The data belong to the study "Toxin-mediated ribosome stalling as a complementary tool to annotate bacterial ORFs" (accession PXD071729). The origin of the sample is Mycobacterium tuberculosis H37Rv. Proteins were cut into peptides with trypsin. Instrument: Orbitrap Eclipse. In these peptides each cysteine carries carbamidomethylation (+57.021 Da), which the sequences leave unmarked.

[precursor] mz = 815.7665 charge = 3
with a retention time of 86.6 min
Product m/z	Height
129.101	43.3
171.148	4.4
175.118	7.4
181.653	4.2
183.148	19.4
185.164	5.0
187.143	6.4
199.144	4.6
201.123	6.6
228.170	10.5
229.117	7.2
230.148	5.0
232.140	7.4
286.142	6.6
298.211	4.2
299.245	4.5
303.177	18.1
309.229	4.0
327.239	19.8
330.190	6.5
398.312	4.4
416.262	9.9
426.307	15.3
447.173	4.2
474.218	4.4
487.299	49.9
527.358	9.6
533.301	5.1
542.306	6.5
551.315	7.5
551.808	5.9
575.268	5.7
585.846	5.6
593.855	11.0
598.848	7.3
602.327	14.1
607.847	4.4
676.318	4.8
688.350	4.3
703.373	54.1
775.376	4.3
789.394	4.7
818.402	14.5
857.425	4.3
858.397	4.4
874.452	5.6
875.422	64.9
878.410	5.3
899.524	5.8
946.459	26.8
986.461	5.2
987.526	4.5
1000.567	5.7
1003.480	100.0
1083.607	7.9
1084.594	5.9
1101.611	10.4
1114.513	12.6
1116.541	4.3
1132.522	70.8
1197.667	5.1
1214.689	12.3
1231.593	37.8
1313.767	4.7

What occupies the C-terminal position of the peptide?
That is arginine (R).

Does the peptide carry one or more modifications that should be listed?
No reportable modification.

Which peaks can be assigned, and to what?
mz,ion
175.118,y1
232.140,y2
303.177,y3
416.262,y4
487.299,y5
602.327,y6
703.373,y7
818.402,y8
875.422,y9
946.459,y10
1003.480,y11
1132.522,y12
1231.593,y13
228.170,b2
327.239,b3
426.307,b4
527.358,b5
899.524,b8
1000.567,b9
1101.611,b10
551.315,b10^2
1214.689,b11
607.847,b11^2
1313.767,b12
858.397,y9-17
986.461,y11-17
1114.513,y12-18
309.229,b3-18
1083.607,b10-18
1084.594,b10-17
542.306,b10-18^2
1197.667,b11-17
598.848,b11-18^2
299.245,a3
398.312,a4
171.148,internal VV-28
199.144,internal VV
201.123,internal VT
229.117,internal VE
230.148,internal TK
286.142,internal VEG
298.211,internal VVV
447.173,internal DETT
474.218,internal TKDE

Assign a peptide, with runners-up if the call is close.
KVVVTKDETTIVEGAGDTDAIAGR
Match probability: 99%

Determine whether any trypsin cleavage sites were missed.
Uncut after K1 and K6; total 2.

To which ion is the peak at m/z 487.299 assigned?
Peak at m/z 487.299, assigned y5: the last 5 residues (AIAGR), charge 1+.

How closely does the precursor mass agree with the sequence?
The m/z calculates to 815.7659, so the error is +0.7 ppm.

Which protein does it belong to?
Chaperonin GroEL 2 (groEL2, P9WPE7), residues 320 to 343.